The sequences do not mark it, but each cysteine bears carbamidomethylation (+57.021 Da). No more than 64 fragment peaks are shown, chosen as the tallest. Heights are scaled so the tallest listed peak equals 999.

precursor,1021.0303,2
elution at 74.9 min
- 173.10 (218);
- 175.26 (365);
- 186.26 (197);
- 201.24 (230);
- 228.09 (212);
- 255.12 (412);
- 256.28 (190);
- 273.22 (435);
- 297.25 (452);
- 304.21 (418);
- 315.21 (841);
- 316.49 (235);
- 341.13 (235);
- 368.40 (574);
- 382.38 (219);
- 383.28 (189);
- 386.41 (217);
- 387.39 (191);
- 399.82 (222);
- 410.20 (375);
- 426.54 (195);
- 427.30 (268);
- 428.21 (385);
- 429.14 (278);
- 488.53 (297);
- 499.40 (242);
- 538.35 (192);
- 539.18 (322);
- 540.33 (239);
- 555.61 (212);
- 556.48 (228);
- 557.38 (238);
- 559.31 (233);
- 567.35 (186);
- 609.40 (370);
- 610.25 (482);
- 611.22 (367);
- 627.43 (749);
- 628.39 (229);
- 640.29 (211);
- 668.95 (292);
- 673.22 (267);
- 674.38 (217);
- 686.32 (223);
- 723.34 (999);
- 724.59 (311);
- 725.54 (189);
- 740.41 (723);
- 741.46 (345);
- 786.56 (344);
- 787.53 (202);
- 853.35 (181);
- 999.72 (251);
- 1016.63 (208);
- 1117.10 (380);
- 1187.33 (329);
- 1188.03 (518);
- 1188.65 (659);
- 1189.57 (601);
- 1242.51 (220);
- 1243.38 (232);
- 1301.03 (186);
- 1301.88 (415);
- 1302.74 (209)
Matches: {"EANLQALIATGGDIN[Deamidated]AAIER": 0.90}
PTMs: deamidation on N15
Elemental formula: C86H145N25O32
Calculated monoisotopic mass: 2040.0487 Da
Precursor mass error: -1.3 ppm
Matched intensity: 50%
Order not shown by the fragments: E1-A2, A9-T10, G11-N15, A17-I18
Explained peaks: 173.10 a2, 175.26 y1, 201.24 b2, 297.25 b3-H2O, 304.21 y2, 315.21 b3, 410.20 b4-H2O, 428.21 b4, 488.53 y4, 538.35 b5-H2O, 556.48 b5, 559.31 y5, 609.40 b6-H2O, 610.25 b6-NH3, 627.43 b6, 628.39 b6 iso1, 723.34 b7-NH3, 740.41 b7, 741.46 b7 iso1, 853.35 b8, 1016.63 y10, 1188.65 y12, 1189.57 y12 iso1, 1301.88 y13, 1302.74 y13 iso1

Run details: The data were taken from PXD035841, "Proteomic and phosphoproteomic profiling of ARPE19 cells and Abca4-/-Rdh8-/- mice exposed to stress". Species listed for the study: Homo sapiens and Mus musculus. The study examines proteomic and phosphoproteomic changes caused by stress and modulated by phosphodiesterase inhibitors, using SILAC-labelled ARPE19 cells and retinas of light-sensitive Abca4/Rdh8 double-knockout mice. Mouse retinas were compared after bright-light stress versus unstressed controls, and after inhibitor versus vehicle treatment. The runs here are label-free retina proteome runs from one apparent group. Conditions of this sample: genotype: Abca4-/-Rdh8-/- double knockout; material: retina. The sample was digested using trypsin. Spectra from Orbitrap Fusion Lumos, fragmentation method HCD. The fragment scans are low resolution (about ±0.5 m/z).